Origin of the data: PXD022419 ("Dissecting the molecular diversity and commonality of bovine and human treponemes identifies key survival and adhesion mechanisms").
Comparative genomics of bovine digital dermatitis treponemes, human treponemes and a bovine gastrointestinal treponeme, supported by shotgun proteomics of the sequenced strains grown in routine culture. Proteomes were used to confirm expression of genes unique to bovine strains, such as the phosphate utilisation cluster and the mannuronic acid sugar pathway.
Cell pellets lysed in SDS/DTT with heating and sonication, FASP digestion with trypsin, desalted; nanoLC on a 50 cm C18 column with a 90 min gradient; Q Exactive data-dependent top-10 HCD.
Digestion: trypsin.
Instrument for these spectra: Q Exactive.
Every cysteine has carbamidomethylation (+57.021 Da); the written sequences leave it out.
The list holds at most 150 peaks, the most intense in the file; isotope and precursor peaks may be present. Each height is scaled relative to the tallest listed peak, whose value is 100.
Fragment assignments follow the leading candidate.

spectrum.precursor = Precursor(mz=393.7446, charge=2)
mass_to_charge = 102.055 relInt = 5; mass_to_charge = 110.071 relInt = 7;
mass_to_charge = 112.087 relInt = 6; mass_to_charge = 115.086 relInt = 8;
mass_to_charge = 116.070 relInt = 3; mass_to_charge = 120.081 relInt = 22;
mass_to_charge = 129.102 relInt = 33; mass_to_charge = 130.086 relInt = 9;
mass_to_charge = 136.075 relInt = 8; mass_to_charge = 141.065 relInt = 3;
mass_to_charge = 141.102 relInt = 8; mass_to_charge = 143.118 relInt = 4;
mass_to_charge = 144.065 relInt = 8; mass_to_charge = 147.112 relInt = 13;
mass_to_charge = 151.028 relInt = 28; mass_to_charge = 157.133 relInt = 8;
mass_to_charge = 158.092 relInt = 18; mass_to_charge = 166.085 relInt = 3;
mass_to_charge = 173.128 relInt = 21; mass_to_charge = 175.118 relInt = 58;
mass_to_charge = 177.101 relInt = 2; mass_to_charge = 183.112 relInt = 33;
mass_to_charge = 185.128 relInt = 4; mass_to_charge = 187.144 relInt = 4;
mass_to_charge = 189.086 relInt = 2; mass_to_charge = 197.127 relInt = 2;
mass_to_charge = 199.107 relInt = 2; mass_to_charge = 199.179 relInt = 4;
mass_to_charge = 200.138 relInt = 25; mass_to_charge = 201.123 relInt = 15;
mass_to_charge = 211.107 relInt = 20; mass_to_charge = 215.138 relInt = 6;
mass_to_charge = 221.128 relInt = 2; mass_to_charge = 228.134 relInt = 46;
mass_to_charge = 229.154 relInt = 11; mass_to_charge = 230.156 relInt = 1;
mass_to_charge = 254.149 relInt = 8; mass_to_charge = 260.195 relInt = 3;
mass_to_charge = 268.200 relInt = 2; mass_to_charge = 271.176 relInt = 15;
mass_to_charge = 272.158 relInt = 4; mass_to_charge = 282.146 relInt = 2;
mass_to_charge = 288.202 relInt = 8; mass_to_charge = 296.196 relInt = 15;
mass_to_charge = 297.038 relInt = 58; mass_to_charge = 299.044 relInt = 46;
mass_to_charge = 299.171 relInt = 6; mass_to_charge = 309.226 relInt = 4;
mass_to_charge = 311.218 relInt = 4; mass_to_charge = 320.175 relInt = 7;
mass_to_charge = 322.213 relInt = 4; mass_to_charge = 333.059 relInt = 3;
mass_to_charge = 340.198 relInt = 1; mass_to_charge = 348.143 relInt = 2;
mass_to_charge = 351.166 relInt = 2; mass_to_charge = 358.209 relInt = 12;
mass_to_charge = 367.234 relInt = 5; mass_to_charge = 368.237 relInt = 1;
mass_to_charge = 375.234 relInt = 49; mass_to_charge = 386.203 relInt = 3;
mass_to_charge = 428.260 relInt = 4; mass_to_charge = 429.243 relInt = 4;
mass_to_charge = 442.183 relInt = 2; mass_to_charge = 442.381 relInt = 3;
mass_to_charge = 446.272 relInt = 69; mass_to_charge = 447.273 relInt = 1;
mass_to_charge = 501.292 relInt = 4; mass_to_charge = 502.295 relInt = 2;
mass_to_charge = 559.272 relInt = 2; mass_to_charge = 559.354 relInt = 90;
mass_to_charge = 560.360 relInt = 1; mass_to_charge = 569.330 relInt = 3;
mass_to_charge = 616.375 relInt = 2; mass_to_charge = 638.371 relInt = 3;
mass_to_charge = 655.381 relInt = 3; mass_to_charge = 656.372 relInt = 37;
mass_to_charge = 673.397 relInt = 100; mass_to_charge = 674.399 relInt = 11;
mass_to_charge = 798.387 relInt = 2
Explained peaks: 175.118 y(1) +R | 288.202 y(2) +L | 375.234 y(3) +S | 446.272 y(4) +A | 559.354 y(5) +L | 673.397 y(6) +N | 228.134 b(2) +IN | 158.092 y(1)-NH3 | 271.176 y(2)-NH3 | 358.209 y(3)-NH3 | 428.260 y(4)-H2O | 429.243 y(4)-NH3 | 655.381 y(6)-H2O | 656.372 y(6)-NH3 | 211.107 b(2)-NH3 | 200.138 a(2) | 157.133 LA-CO internal | 173.128 SL-CO internal | 183.112 SL-H2O internal | 185.128 LA internal | 201.123 SL internal | 254.149 LAS-H2O internal | 272.158 LAS internal | 299.171 NLA internal | 386.203 NLAS internal | 112.087 immonium R-NH3 | 447.273 y(4) M+1 | 560.360 y(5) M+1 | 674.399 y(6) M+1
ID: INLASLR - secure
Chemical formula: C34H63N11O10 | Bond coverage: 6 of 6 | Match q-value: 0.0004 | Residues whose order the peaks leave open: none